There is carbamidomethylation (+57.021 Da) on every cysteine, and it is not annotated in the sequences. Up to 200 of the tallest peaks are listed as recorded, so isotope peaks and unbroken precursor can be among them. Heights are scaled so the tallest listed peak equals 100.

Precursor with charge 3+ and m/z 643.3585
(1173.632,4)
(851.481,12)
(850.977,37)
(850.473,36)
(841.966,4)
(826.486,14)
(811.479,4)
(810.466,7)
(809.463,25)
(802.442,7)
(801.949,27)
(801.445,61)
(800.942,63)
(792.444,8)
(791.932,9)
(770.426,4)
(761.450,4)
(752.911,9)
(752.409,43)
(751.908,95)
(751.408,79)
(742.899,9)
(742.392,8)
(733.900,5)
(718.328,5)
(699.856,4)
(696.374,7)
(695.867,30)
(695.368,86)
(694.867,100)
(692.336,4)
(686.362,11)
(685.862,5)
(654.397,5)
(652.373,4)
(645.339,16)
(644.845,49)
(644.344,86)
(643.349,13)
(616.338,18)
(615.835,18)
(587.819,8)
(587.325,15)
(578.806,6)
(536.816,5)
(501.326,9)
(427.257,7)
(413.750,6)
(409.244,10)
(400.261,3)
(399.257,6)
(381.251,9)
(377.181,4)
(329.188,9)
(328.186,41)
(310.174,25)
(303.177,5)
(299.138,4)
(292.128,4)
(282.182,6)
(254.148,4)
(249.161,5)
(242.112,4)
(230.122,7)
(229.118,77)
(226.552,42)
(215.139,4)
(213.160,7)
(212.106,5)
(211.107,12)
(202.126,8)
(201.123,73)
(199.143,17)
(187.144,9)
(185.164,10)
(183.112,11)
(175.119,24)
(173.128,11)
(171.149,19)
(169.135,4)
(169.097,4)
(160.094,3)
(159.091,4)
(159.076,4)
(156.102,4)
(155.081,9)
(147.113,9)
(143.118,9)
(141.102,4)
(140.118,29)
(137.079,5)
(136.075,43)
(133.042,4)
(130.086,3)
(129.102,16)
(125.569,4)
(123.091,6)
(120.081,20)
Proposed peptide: EVVVLTGGPSYPVELGRR (confidence 99%)
Formula: C86H142N24O26; Monoisotopic mass: 1927.0527 Da; Precursor error: +0.5 ppm; Share of listed intensity explained: 73%; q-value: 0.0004; Protein: Peroxidase 45 (PER45, Q96522); Taxon: Arabidopsis thaliana; Stretches of unproven order: E1-V2, T6-G7, P9-Y11, P12-E14, L15-R17
Peaks accounted for: 136.075 immonium Y, 137.079 immonium Y isotope, 155.081 int. GP, 159.076 int. TG, 171.149 int. VV-CO, 175.119 y1, 185.164 int. VL-CO, 187.144 int. LT-CO, 199.143 int. VV, 201.123 a2, 202.126 a2 isotope, 211.107 b2-H2O, 213.160 int. VL, 215.139 int. LT, 229.118 b2, 230.122 b2 isotope, 242.112 int. GPS, 310.174 b3-H2O, 328.186 b3, 329.188 b3 isotope, 399.257 a4, 400.261 a4 isotope, 409.244 b4-H2O, 413.750 y7^2+, 427.257 b4, 501.326 y4, 578.806 y10-NH3^2+, 587.325 y10^2+, 615.835 y11^2+, 616.338 y11^2+ isotope, 652.373 int. PVELGR, 685.862 y13-H2O^2+, 694.867 y13^2+, 695.368 y13^2+ isotope, 695.867 y13^2+ 2nd isotope, 696.374 y13^2+ 3rd isotope, 742.899 y14-NH3^2+, 751.408 y14^2+, 751.908 y14^2+ isotope, 752.409 y14^2+ 2nd isotope, 752.911 y14^2+ 3rd isotope, 791.932 y15-H2O^2+, 800.942 y15^2+, 801.445 y15^2+ isotope, 801.949 y15^2+ 2nd isotope, 809.463 y7-NH3, 810.466 y7-NH3 isotope, 826.486 y7, 841.966 y16-NH3^2+, 850.473 y16^2+, 850.977 y16^2+ isotope, 851.481 y16^2+ 2nd isotope, 1173.632 y10

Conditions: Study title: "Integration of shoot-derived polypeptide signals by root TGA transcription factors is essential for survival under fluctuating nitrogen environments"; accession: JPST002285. Material from Arabidopsis thaliana was analysed. The study asks how root TGA1 and TGA4 transcription factors integrate shoot-derived nitrogen deficiency signals (CEPD1, CEPD2, CEPDL2) and sufficiency signals (GrxS1-S8) to regulate high-affinity nitrate uptake in Arabidopsis. Proteins were proteolysed with trypsin. Fragmentation: HCD; instrument: Orbitrap Exploris 480.